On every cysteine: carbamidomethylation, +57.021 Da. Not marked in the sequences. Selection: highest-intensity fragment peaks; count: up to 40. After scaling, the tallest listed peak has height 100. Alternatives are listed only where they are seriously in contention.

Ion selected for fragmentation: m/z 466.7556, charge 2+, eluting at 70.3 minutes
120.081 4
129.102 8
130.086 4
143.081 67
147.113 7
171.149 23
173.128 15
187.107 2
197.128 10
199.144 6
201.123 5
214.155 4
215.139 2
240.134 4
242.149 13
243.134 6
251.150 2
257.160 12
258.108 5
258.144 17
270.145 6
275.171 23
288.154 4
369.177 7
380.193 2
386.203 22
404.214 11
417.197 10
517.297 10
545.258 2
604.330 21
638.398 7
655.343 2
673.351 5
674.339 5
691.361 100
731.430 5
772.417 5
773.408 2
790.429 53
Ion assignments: 147.113 (y1), 275.171 (y2), 404.214 (y3), 517.297 (y4), 604.330 (y5), 691.361 (y6), 790.429 (y7), 143.081 (b1), 242.149 (b2), 129.102 (y1-18), 130.086 (y1-17), 257.160 (y2-18), 258.144 (y2-17), 386.203 (y3-18), 673.351 (y6-18), 674.339 (y6-17), 772.417 (y7-18), 773.408 (y7-17), 214.155 (a2), 173.128 (internal-SI-28), 187.107 (internal-VS), 201.123 (internal-SI), 215.139 (internal-IE-28), 243.134 (internal-IE), 258.108 (internal-EQ), 270.145 (internal-SSI-18), 288.154 (internal-SSI), 417.197 (internal-SSIE)
Candidates, best first:
  (+43.01)-VVSSIEQK (prob. 0.80)
Neutral mass: 931.497 Da

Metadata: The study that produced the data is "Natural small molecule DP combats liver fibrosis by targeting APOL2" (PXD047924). The sample is from Homo sapiens. Sample conditions: strain: LX-2; material: hepatic stellate cells (live-cell labeling); comparison: 20 µM DP-PT probe versus 20 µM DP-PT probe plus 100 µM DP. Protein digestion was performed with trypsin. Instrument and fragmentation method: Q Exactive, HCD.